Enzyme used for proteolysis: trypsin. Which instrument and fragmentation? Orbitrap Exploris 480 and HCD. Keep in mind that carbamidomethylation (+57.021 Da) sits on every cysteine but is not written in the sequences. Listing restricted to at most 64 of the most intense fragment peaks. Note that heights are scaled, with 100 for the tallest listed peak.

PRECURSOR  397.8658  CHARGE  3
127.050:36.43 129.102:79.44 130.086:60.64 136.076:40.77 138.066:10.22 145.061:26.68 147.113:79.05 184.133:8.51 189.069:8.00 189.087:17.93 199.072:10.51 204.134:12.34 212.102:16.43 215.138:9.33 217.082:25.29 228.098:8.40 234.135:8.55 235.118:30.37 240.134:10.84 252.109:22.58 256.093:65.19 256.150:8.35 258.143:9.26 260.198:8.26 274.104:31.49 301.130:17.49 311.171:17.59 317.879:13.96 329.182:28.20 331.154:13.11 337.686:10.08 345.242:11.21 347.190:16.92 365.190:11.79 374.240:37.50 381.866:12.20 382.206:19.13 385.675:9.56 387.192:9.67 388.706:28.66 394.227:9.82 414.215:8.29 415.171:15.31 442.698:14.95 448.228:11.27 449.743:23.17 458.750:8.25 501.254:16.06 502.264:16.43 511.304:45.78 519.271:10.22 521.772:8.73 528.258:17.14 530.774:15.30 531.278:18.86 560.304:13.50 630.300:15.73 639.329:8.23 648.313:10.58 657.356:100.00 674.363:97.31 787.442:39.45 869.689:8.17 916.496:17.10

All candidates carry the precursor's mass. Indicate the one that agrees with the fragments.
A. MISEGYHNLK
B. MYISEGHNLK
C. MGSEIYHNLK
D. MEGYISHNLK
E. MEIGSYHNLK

Answer: C
How many b and y ions match? 8 for A, 6 for B, 14 for C, 6 for D and 8 for E.

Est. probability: 99%
Annotation:
y5	674.363
y1-H2O	129.102
y1	147.113
int GSE-H2O	256.093
y1-NH3	130.086
y4	511.304
Imm-Y	136.076
y6	787.442
y3	374.240
int GSE	274.104
y7-H2O^2	449.743
y9^2 13C	531.278
int IYHN	528.258
y7	916.496
y8^2	502.264
int YHN	415.171
y9^2	530.774
y5^2	337.686
y6^2	394.227
y9-H2O^2	521.772
y4^2	256.150
int IYH	414.215
y2	260.198
y7^2	458.750
b2	189.069